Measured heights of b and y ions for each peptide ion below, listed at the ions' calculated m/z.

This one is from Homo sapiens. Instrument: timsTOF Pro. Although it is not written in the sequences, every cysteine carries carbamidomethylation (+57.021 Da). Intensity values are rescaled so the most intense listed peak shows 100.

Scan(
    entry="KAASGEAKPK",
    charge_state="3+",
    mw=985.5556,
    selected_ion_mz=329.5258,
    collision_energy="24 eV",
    ions=[(244.166,82,"y(2)"),(358.208,26,"b(4)"),(358.701,100,"y(7)^2"),(372.261,47,"y(3)"),(415.230,36,"b(5)"),(443.298,43,"y(4)"),(572.340,42,"y(5)"),(615.310,78,"b(7)"),(629.362,55,"y(6)"),(716.394,42,"y(7)"),(787.431,56,"y(8)")]
)

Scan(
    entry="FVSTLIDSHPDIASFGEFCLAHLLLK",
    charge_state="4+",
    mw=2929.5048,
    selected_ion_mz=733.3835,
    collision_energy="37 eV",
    ions=[(247.144,24,"b(2)"),(260.197,58,"y(2)"),(312.216,52,"y(5)^2"),(334.176,52,"b(3)"),(373.281,44,"y(3)"),(404.276,28,"y(7)^2"),(435.224,57,"b(4)"),(484.292,75,"y(8)^2"),(486.365,36,"y(4)"),(548.308,54,"b(5)"),(557.826,62,"y(9)^2"),(623.424,32,"y(5)"),(650.858,39,"y(11)^2"),(694.461,100,"y(6)"),(742.375,52,"b(14)^2"),(803.427,60,"y(14)^2"),(807.545,98,"y(7)"),(844.420,25,"b(16)^2"),(966.008,54,"y(17)^2"),(967.576,22,"y(8)"),(982.475,21,"b(18)^2"),(1034.538,78,"y(18)^2"),(1078.054,62,"y(19)^2"),(1114.644,82,"y(9)"),(1135.567,39,"y(20)^2"),(1192.109,33,"y(21)^2")]
)

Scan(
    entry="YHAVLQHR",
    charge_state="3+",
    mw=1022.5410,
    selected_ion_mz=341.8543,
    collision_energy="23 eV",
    ions=[(301.130,64,"b(2)"),(312.178,100,"y(2)"),(372.167,64,"b(3)"),(430.746,63,"y(7)^2"),(471.235,41,"b(4)"),(553.320,27,"y(4)")]
)

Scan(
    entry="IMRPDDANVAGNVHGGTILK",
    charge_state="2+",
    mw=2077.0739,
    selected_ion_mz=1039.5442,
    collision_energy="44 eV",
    ions=[(260.197,79,"y(2)"),(373.281,59,"y(3)"),(401.233,25,"b(3)"),(531.350,52,"y(5)"),(588.372,21,"y(6)"),(613.313,100,"b(5)"),(725.430,35,"y(7)"),(728.340,54,"b(6)"),(799.377,10,"b(7)"),(1140.547,36,"b(11)"),(1254.590,11,"b(12)"),(1350.749,10,"y(14)")]
)

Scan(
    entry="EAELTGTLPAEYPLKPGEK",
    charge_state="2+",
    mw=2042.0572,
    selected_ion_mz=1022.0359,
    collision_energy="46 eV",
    ions=[(330.130,73,"b(3)"),(430.230,84,"y(4)"),(443.214,90,"b(4)"),(544.261,90,"b(5)"),(702.330,43,"b(7)"),(768.461,78,"y(7)"),(815.415,20,"b(8)"),(1228.657,100,"y(11)")]
)

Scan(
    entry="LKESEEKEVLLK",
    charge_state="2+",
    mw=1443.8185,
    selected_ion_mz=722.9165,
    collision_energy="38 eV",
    ions=[(242.186,54,"b(2)"),(260.197,11,"y(2)"),(371.229,81,"b(3)"),(373.281,82,"y(3)"),(458.261,40,"b(4)"),(472.349,68,"y(4)"),(587.304,74,"b(5)"),(601.392,22,"y(5)"),(716.346,28,"b(6)"),(729.487,46,"y(6)"),(844.441,11,"b(7)"),(858.529,19,"y(7)"),(973.484,100,"b(8)"),(987.572,21,"y(8)"),(1072.552,44,"b(9)"),(1074.604,45,"y(9)"),(1185.636,47,"b(10)"),(1203.647,39,"y(10)"),(1298.720,29,"b(11)")]
)

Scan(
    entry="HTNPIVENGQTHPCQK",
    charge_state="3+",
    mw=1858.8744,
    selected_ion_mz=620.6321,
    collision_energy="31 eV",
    ions=[(239.114,50,"b(2)"),(282.150,76,"b(5)^2"),(353.157,51,"b(3)"),(385.684,36,"y(6)^2"),(435.202,40,"y(3)"),(450.210,40,"b(4)"),(478.224,20,"y(8)^2"),(532.255,100,"y(4)"),(535.246,7,"y(9)^2"),(563.294,49,"b(5)"),(662.362,29,"b(6)"),(664.821,38,"b(12)^2"),(669.314,26,"y(5)"),(705.843,42,"y(12)^2"),(754.370,99,"y(13)^2"),(770.361,37,"y(6)"),(791.405,40,"b(7)"),(793.362,16,"b(14)^2"),(811.391,50,"y(14)^2"),(857.392,9,"b(15)^2"),(861.915,10,"y(15)^2"),(898.420,21,"y(7)"),(905.448,7,"b(8)"),(962.469,19,"b(9)"),(1069.484,29,"y(9)"),(1191.575,15,"b(11)"),(1198.527,54,"y(10)")]
)

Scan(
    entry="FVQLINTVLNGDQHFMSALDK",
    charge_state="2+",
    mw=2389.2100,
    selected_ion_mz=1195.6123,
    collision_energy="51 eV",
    ions=[(375.203,83,"b(3)"),(375.224,47,"y(3)"),(446.261,34,"y(4)"),(488.287,88,"b(4)"),(533.293,44,"y(5)"),(601.371,100,"b(5)"),(664.333,32,"y(6)"),(715.414,29,"b(6)"),(811.402,43,"y(7)"),(816.461,26,"b(7)"),(915.530,51,"b(8)"),(948.461,68,"y(8)"),(1076.519,11,"y(9)"),(1142.657,31,"b(10)"),(1248.568,13,"y(11)"),(1362.611,29,"y(12)")]
)

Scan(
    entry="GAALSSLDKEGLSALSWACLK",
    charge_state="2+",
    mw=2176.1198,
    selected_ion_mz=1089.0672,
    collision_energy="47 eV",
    ions=[(420.228,22,"y(3)"),(487.251,72,"b(6)"),(491.265,48,"y(4)"),(677.344,20,"y(5)"),(715.362,41,"b(8)"),(764.376,100,"y(6)"),(972.500,37,"b(10)"),(1035.529,72,"y(9)"),(1205.635,48,"y(11)"),(1300.674,50,"b(14)"),(1462.772,43,"y(13)")]
)

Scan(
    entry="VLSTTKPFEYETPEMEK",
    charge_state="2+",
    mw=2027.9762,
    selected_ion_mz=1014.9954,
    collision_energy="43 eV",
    ions=[(407.196,31,"y(3)"),(502.287,100,"b(5)"),(536.238,53,"y(4)"),(630.382,72,"b(6)"),(633.291,64,"y(5)"),(727.435,75,"b(7)"),(734.339,57,"y(6)"),(874.503,17,"b(8)"),(1003.546,60,"b(9)"),(1026.445,15,"y(8)"),(1155.487,15,"y(9)")]
)

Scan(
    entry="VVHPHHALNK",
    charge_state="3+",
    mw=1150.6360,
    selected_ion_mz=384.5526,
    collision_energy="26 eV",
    ions=[(261.156,37,"y(2)"),(291.672,39,"y(5)^2"),(336.203,100,"b(3)"),(354.190,41,"b(6)^2"),(360.201,26,"y(6)^2"),(374.240,35,"y(3)"),(408.727,37,"y(7)^2"),(433.256,34,"b(4)"),(445.277,32,"y(4)"),(503.272,7,"b(9)^2"),(526.791,49,"y(9)^2"),(570.315,17,"b(5)"),(582.336,51,"y(5)"),(707.374,17,"b(6)"),(719.395,11,"y(6)"),(816.448,20,"y(7)")]
)

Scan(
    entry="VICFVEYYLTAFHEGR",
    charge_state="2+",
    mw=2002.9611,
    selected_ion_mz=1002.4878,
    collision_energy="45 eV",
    ions=[(232.140,100,"y(2)"),(361.183,100,"y(3)"),(373.190,82,"b(3)"),(498.242,46,"y(4)"),(520.259,89,"b(4)"),(619.327,69,"b(5)"),(645.310,35,"y(5)"),(716.347,54,"y(6)"),(748.370,85,"b(6)"),(817.395,33,"y(7)"),(1093.542,56,"y(9)"),(1256.606,31,"y(10)"),(1288.628,56,"b(10)"),(1385.648,81,"y(11)"),(1484.717,64,"y(12)")]
)

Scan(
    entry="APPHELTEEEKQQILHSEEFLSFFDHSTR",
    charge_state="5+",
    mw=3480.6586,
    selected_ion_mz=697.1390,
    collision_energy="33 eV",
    ions=[(250.632,68,"y(4)^2"),(276.167,44,"y(2)"),(363.199,64,"y(3)"),(381.680,55,"y(6)^2"),(438.217,34,"b(8)^2"),(455.214,45,"y(7)^2"),(498.730,61,"y(8)^2"),(500.258,68,"y(4)"),(532.251,68,"b(5)"),(615.284,69,"y(5)"),(631.307,8,"b(11)^2"),(645.336,25,"b(6)"),(693.328,40,"y(11)^2"),(695.336,46,"b(12)^2"),(759.365,58,"b(13)^2"),(762.353,100,"y(6)"),(801.365,45,"y(13)^2"),(815.907,17,"b(14)^2"),(869.895,46,"y(14)^2"),(872.449,66,"b(15)^2"),(875.426,8,"b(8)"),(909.421,28,"y(7)"),(926.437,55,"y(15)^2"),(984.495,46,"b(17)^2"),(996.453,25,"y(8)"),(1004.468,25,"b(9)"),(1047.008,31,"y(17)^2"),(1239.606,8,"y(20)^2")]
)

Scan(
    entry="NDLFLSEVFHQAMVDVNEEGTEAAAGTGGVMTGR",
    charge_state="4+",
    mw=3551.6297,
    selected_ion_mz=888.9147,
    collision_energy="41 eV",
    ions=[(230.077,100,"b(2)"),(333.188,59,"y(3)"),(343.161,98,"b(3)"),(418.208,41,"y(9)^2"),(464.229,74,"y(4)"),(490.230,91,"b(4)"),(524.764,63,"y(12)^2"),(589.285,25,"y(13)^2"),(603.314,66,"b(5)"),(620.318,47,"y(6)"),(677.340,34,"y(7)"),(690.346,49,"b(6)"),(701.344,24,"b(12)^2"),(766.864,38,"b(13)^2"),(778.388,66,"y(8)"),(816.398,11,"b(14)^2"),(819.388,13,"b(7)"),(835.409,86,"y(9)"),(906.446,48,"y(10)"),(923.446,59,"b(16)^2"),(977.483,70,"y(11)"),(1044.988,32,"b(18)^2"),(1048.520,11,"y(12)"),(1138.020,22,"b(20)^2"),(1177.563,31,"y(13)"),(1253.066,66,"b(22)^2"),(1278.611,37,"y(14)")]
)